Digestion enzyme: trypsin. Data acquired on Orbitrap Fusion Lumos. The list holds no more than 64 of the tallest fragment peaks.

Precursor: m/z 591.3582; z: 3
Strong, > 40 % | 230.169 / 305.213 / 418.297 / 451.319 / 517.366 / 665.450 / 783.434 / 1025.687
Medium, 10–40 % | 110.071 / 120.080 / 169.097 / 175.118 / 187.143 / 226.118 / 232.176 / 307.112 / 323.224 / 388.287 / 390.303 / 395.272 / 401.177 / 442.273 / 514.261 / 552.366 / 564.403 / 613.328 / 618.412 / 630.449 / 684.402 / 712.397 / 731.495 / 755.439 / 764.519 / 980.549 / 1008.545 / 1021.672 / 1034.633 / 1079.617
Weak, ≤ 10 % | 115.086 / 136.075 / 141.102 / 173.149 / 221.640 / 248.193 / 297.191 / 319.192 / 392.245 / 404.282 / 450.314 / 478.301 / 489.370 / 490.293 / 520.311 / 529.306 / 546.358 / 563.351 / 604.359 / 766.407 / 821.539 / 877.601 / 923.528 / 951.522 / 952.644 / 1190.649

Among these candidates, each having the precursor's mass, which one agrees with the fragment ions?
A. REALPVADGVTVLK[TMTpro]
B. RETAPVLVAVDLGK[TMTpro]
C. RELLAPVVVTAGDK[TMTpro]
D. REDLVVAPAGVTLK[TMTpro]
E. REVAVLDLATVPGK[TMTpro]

Select D (REDLVVAPAGVTLK[TMTpro]).

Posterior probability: 99%
Annotation: y1+ at 451.32, y2+ at 564.40, y3+ at 665.45, y4+ at 764.52, y5+ at 821.54, b3+ at 401.18, b4+ at 514.26, b5+ at 613.33, b6+ at 712.40, b7+ at 783.43, b9+ at 951.52, b10+ at 1008.55, b7-NH3+ at 766.41, b12-H2O+ at 1190.65, a6+ at 684.40, a7+ at 755.44, a9+ at 923.53, a10+ at 980.55, int PAG at 226.12, tag ion at 305.21